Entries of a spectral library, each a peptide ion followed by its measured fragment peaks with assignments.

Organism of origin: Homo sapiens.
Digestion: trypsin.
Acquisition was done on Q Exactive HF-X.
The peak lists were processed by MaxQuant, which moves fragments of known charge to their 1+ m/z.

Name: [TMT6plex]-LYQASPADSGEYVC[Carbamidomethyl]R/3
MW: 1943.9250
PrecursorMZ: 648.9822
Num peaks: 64
101.071 101 imm Q
102.055 109 imm E
110.071 634
120.081 65
136.076 219 imm Y
141.102 153
169.097 109
175.119 204 y1
176.160 63
186.087 57
188.160 65
230.170 971 tag ion
248.181 999
253.093 67
284.124 206 PAD internal
315.259 121 a1
317.202 120
318.123 121 y2-17
329.238 88
335.149 84 y2
343.254 314 b1
376.276 265
430.286 223
434.218 74 y3
473.330 108
477.322 71
506.318 381 b2
523.344 177
543.370 239
555.334 79
597.281 176 y4
606.381 103 a3
617.331 111
634.377 607 b3
672.413 177
677.418 72 a4
705.414 355 b4
729.435 89
764.451 76 a5
774.437 131 b5-18
783.347 142 y6
792.446 270 b5
843.493 57
857.494 71
870.379 291 y7
963.625 77
985.405 215 y8
1056.443 172 y9
1077.667 129
1101.564 178
1139.632 173
1153.495 224 y10
1192.693 240
1198.635 81
1210.628 58
1232.731 123
1238.623 64
1261.724 148
1296.666 102
1296.758 740
1355.758 244
1360.795 78
1492.819 102
2434.375 58
ID confidence: high